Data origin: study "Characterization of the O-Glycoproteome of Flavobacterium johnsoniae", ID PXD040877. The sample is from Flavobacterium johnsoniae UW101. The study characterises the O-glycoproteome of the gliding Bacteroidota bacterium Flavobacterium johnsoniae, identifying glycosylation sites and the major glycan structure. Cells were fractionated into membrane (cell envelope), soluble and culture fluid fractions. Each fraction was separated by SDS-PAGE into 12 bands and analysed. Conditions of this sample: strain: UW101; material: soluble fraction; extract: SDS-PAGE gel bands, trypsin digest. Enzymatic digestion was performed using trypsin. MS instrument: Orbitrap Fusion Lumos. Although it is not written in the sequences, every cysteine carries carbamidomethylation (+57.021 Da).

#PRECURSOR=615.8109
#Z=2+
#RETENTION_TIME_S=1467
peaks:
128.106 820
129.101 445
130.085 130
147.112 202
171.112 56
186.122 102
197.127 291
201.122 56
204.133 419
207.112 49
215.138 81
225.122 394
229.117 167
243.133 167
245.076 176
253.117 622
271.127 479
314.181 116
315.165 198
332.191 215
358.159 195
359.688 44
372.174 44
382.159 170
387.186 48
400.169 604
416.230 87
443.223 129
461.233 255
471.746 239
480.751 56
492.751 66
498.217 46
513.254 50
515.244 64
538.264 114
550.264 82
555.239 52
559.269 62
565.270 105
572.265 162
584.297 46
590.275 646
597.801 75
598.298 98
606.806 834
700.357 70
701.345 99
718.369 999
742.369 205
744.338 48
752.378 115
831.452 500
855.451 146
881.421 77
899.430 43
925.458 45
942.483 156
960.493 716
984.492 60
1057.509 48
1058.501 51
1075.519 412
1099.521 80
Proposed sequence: [Acetyl]-LDEIKEEQGK (fairly high)
Mods: acetylation on the N-terminus
Elemental formula: C52H87N13O21
Calculated monoisotopic mass: 1229.6139 Da
Intensity explained: 83%
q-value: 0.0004
Source protein: UspA domain protein (Fjoh_3232, A5FEX1)
Position in protein: 190-199
Protein's organism: Flavobacterium johnsoniae
Precursor neutral mass: 1229.607 Da
Matched peaks:
- a1+, 128.106
- y1-H2O+, 129.101
- y1-NH3+, 130.085
- y1+, 147.112
- y2-H2O+, 186.122
- y2+, 204.133
- a2+, 243.133
- internal DE, 245.076
- b2-H2O+, 253.117
- b2+, 271.127
- y3-H2O+, 314.181
- y3-NH3+, 315.165
- y3+, 332.191
- internal DEI, 358.159
- y6++, 359.688
- a3+, 372.174
- b3-H2O+, 382.159
- internal KEE, 387.186
- b3+, 400.169
- y7++, 416.230
- y4-H2O+, 443.223
- y4+, 461.233
- y8-H2O++, 471.746
- y8++, 480.751
- b4+, 513.254
- internal KEEQ, 515.244
- y9++, 538.264
- y5-H2O+, 572.265
- y5+, 590.275
- p-H2O++, 606.806
- y6-H2O+, 700.357
- y6-NH3+, 701.345
- y6+, 718.369
- b6-H2O+, 752.378
- y7+, 831.452
- b7-H2O+, 881.421
- b7+, 899.430
- y8-H2O+, 942.483
- y8+, 960.493
- y9-H2O+, 1057.509
- y9-NH3+, 1058.501
- y9+, 1075.519